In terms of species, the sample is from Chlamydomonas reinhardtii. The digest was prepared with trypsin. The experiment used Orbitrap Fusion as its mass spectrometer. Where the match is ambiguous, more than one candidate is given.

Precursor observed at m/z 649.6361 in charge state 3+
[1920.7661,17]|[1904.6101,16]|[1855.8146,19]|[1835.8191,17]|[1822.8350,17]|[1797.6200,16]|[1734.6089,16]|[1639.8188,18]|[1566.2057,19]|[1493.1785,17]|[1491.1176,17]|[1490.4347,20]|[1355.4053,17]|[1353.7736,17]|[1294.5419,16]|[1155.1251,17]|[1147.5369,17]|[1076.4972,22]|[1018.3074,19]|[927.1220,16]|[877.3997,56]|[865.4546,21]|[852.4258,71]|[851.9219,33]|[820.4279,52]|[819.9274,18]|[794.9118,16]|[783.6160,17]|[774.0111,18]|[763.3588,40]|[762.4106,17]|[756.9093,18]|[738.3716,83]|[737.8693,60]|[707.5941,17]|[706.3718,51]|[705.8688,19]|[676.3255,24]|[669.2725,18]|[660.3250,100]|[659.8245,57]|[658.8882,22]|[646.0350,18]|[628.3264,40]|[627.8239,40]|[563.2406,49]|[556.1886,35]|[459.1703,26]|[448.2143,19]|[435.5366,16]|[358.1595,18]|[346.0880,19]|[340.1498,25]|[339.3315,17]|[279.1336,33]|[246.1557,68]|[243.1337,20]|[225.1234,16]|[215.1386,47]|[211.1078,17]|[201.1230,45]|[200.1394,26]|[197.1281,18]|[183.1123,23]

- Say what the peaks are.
  201.1230: a2, 211.1078: b2-H2O, 246.1557: y2, 346.0880: int(DDD), 448.2143: y4, 459.1703: b4, 556.1886: b5-H2O, 563.2406: y5, 669.2725: b6-H2O, 676.3255: y6, 763.3588: y7, 877.3997: y8, 1076.4972: y10, 1147.5369: y11

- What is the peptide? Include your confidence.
  EVDDDLIAAQNSLDSDAR
How sure: very high, 99%

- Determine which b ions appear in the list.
  b4.